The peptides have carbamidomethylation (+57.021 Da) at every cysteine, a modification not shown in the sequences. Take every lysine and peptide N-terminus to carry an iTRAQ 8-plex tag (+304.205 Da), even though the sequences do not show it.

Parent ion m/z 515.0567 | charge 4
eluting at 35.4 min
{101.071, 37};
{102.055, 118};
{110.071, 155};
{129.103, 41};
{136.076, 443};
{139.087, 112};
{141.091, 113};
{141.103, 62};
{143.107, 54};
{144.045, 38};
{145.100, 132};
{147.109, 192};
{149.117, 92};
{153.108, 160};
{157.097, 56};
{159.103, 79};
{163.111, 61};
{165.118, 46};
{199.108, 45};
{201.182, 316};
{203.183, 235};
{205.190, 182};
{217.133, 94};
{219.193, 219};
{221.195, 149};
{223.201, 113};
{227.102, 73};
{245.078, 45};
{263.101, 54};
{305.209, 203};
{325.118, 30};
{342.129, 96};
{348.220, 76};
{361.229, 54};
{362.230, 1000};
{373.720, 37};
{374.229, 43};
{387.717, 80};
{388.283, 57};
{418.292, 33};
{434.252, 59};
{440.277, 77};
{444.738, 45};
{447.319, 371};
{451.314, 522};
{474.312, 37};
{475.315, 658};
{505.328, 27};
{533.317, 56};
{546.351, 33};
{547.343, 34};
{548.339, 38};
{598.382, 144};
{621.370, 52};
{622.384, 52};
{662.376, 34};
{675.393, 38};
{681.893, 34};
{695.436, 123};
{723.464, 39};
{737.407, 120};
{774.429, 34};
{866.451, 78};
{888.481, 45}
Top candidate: GIPEDKNPFK
Conf.: 98%
Close rivals: none close
Mods: only the fixed ones; Calculated mass: 2056.2085 Da; Explained intensity: 43%; Cleavages seen: 5 of 9; Residues the ladder does not order: P3-N7
Peaks accounted for:
102.055: imm(E)
305.209: tag ion
342.129: int(PED)
348.220: y3^2
362.230: b1
447.319: a2
451.314: y1
475.315: b2
598.382: y2
662.376: int(DKN)
681.893: b7^2
695.436: y3
774.429: int(PEDK)

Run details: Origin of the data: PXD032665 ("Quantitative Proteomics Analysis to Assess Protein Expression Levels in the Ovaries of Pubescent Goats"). Organism of origin: Capra hircus. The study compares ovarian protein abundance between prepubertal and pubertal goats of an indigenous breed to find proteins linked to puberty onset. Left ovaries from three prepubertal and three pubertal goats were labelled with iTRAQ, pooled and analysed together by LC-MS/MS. Sample conditions: strain: Anhui white goat; material: ovary; itraq mix: prepubertal and pubertal ovaries. The protein sample was treated with trypsin for digestion. The experiment used Q Exactive HF as its mass spectrometer.